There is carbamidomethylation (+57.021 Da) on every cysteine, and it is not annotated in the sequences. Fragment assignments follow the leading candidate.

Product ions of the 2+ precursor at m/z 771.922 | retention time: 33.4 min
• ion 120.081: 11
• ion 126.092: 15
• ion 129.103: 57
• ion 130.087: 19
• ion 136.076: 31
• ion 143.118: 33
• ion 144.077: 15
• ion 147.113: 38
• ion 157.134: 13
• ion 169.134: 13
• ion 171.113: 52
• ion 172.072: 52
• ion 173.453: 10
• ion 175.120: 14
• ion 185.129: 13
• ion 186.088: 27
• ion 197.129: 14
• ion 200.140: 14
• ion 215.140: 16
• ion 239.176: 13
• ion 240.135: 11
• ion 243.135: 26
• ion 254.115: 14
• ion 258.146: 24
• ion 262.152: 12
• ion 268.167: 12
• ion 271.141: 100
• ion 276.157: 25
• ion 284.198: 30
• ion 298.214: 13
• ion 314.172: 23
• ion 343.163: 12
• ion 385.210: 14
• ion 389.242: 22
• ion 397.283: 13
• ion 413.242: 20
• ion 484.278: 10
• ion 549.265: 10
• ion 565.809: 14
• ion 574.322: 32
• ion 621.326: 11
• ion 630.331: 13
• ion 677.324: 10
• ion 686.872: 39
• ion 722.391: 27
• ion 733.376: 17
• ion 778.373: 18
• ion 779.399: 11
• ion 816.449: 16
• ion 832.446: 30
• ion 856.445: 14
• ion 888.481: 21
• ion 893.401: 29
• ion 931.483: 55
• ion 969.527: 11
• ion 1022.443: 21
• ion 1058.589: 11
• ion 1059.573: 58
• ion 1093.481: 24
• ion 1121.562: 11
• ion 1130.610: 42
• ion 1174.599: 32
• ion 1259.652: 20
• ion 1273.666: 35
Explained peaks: 129.103 is y1-H2O, 130.087 is y1-NH3, 143.118 is a2, 147.113 is y1, 157.134 is internal AL-CO, 171.113 is b2, 185.129 is internal AL, 186.088 is internal GQ, 200.140 is internal AK, 215.140 is internal LE-CO, 243.135 is internal LE, 258.146 is y2-H2O, 276.157 is y2, 284.198 is b3, 314.172 is internal ALE, 385.210 is internal ALEA, 389.242 is y3, 413.242 is b4, 484.278 is b5, 565.809 is y10 2+, 574.322 is y5, 621.326 is y11-H2O 2+, 630.331 is y11 2+, 686.872 is y12 2+, 722.391 is y13 2+, 816.449 is y7, 856.445 is b8, 931.483 is y8, 969.527 is b9, 1059.573 is y9, 1130.610 is y10, 1259.652 is y11
Ranking:
1) VALEAKDEIGQLEK 99%
Formula: C67H115N17O24
Calculated mass: 1541.8301 Da
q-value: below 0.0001
Precursor neutral mass: 1541.829 Da
Residues whose order the peaks leave open: G10-Q11

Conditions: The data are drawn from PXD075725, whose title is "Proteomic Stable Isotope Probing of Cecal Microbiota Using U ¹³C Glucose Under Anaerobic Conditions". Sample conditions: organism: mouse cecal microbiota; treatment: 100% U-13C glucose labelling; medium: deoxygenated M9 medium with 0.3 g/L sodium thioglycolate; setting: anaerobic incubation. enzyme=trypsin. Instrument: Orbitrap Fusion Lumos, HCD.